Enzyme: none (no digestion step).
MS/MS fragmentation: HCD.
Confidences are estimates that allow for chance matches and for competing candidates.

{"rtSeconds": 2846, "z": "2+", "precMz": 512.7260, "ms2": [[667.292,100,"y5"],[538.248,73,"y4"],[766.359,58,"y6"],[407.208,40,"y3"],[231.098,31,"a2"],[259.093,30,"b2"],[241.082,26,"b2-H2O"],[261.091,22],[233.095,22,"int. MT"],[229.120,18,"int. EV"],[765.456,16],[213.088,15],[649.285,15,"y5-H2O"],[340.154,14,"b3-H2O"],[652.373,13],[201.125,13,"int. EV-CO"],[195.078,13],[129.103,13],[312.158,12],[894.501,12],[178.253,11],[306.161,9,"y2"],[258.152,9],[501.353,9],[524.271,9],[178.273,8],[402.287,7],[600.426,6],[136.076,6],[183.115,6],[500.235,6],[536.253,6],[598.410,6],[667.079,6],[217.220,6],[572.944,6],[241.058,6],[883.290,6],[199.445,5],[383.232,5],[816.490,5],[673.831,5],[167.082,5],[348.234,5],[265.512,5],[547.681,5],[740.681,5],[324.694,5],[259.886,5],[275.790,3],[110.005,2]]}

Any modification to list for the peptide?
Modifications to report: none.

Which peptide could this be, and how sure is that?
EEVEMTRM (prob. 99%)
Likely co-fragmented peptide: MEIKVKDY, 2+, precursor 513.27. Ions: b2 261.091, y4 524.271, y5 652.373, y6 765.456, y7 894.501